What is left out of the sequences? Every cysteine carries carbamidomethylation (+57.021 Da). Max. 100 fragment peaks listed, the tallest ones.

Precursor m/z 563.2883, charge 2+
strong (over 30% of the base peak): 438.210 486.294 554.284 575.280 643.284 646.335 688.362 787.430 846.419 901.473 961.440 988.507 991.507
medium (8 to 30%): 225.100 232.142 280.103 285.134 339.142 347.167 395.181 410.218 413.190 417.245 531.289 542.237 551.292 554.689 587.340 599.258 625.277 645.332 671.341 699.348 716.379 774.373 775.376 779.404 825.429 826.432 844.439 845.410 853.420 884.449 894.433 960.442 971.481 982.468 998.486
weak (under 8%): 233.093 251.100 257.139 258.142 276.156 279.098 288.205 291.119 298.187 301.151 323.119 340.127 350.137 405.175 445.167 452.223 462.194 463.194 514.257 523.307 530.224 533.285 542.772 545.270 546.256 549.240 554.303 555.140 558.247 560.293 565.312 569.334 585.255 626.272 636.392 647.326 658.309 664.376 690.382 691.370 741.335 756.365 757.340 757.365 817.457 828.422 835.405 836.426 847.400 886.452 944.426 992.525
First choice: HSNVLIDDGR [weak, 50%] / HSNVIIDDGR [weak, 50%]
Mass alone cannot separate the I and L versions.
Observed mass: 1124.562 Da
Assigned peaks (top candidate): 988.507 [y9]; 554.284 [p-H2O^2]; 901.473 [y8]; 688.362 [y6]; 438.210 [b4]; 575.280 [y5]; 787.430 [y7]; 347.167 [y3]; 551.292 [b5]; 232.142 [y2]; 339.142 [b3]; 884.449 [y8-NH3]; 779.404 [b7]; 225.100 [b2]; 894.433 [b8]; 971.481 [y9-NH3]; 671.341 [y6-NH3]; 533.285 [b5-H2O]; 664.376 [b6]; 558.247 [y5-NH3]; 445.167 [y4-NH3]; 462.194 [y4]; 301.151 [internal SNV]

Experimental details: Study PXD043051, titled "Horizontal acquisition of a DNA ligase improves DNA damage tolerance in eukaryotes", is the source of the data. The sample was taken from Adineta vaga. Experimental condition: material: whole animal soluble protein extract. The proteins were cleaved with trypsin. Mass spectrometer: timsTOF Pro.